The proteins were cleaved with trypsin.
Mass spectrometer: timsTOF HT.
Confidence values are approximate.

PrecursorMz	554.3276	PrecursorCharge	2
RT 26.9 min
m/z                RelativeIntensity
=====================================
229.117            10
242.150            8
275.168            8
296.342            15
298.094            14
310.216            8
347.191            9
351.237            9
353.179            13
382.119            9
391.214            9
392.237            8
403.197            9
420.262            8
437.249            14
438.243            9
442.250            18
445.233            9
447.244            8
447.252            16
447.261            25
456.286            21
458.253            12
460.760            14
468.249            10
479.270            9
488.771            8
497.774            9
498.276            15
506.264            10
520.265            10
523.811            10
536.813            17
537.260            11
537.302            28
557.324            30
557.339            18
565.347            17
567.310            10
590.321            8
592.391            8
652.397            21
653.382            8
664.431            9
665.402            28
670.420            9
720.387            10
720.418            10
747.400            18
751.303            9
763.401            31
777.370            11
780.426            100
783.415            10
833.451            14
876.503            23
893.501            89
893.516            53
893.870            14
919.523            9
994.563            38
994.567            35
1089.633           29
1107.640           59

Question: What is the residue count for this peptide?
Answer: 9 amino acid residues.

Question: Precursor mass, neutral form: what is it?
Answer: 1106.641 Da, from (m/z − 1.00728) × 2.

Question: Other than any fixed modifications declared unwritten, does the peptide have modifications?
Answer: No.

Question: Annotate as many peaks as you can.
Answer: 275.168 (y2 +QK) | 438.243 (y3 +Y) | 537.302 (y4 +V) | 665.402 (y5 +K) | 780.426 (y6 +D) | 893.516 (y7 +L) | 447.261 (y7++) | 994.563 (y8 +T) | 497.774 (y8++) | 670.420 (b6) | 763.401 (y6-NH3) | 876.503 (y7-NH3) | 488.771 (y8-H2O++) | 310.216 (b3-H2O) | 652.397 (b6-H2O) | 653.382 (b6-NH3) | 1107.640 (precursor) | 456.286 (internal LDKV) | 506.264 (internal DKVY)

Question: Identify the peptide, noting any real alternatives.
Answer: ITLDKVYQK
How sure: 99%
Could also be: none close

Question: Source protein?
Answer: Aminopeptidase N (D1631_07775, A0A3M7TEW1), residues 110 to 118; number of other genes with the same peptide: 1.

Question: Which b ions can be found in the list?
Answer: b6.

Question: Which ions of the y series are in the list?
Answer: y2, y3, y4, y5, y6, y7 and y8.